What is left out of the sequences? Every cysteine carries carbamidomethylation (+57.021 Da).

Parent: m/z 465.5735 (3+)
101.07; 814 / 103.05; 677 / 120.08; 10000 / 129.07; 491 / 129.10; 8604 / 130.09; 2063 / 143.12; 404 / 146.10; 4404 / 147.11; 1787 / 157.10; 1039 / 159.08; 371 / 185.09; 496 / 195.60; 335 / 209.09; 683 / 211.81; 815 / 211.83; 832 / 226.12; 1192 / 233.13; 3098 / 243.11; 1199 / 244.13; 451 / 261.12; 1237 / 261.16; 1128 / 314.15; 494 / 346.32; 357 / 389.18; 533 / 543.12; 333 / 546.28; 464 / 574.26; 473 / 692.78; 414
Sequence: (+26.02)-FSAGQGFKDAVNK (highly likely)
PTMs: an acetaldehyde adduct on the N-terminus; Share of listed intensity explained: 83%; Bond coverage: 6 of 12; Protein: DNA-binding protein HU family (hupB3, Q0K1U9); Neutral mass: 1393.699 Da; Stretches of unproven order: F1-S2, A3-G4, Q5-G6, F7-K8, D9-V11
Identified fragments:
* 147.11 = y1
* 261.16 = y2
* 546.28 = y5
* 261.12 = b2
* 389.18 = b4
* 574.26 = b6
* 129.10 = y1-H2O
* 130.09 = y1-NH3
* 244.13 = y2-NH3
* 243.11 = b2-H2O
* 314.15 = b3-H2O
* 146.10 = a1
* 233.13 = a2
* 129.07 = internal-AG
* 159.08 = internal-SA
* 101.07 = imm. Q
* 120.08 = imm. F

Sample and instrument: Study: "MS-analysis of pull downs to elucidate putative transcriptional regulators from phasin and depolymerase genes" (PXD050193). The sample was sourced from Cupriavidus necator H16. Conditions of this sample: strain: Re2058/pCB113 (derived from H16); material: promoter pull-down eluate from crude protein extract; medium: mineral salts medium with canola oil and urea; treatment: promoter DNA pull-down. Digested with trypsin. The spectra were recorded on Q Exactive HF. The peak lists were processed by MaxQuant, which moves fragments of known charge to their 1+ m/z.